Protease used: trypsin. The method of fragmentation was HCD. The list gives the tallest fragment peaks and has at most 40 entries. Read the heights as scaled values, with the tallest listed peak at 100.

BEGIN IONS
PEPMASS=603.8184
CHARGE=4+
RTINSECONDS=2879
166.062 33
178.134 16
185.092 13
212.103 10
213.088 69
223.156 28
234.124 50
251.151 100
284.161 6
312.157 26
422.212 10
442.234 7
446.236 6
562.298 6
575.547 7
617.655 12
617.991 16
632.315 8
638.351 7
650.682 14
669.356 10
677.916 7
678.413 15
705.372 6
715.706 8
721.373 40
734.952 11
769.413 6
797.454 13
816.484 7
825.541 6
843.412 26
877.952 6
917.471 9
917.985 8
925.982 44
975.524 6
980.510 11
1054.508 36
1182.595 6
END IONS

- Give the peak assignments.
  {"y4+": 446.236, "y5+": 632.315, "y7+": 843.412, "y7++": 422.212, "y9+": 1054.508, "y10+": 1182.595, "y12++": 705.372, "y13++": 769.413, "y16++": 925.982, "y16+++": 617.655, "y17++": 975.524, "y17+++": 650.682, "y19+++": 721.373, "y20++++": 575.547, "b2+": 251.151, "b5+": 562.298, "y16-NH3++": 917.471, "a2+": 223.156, "int(PD-CO)": 185.092, "int(PN)": 212.103, "int(PD)": 213.088, "int(PDV)": 312.157, "int(PTDKNL)": 669.356, "y16+++ M+1": 617.991}

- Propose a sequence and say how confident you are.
  LHPDVPTDKNLKPNPNWNQGK
Certainty: 0.99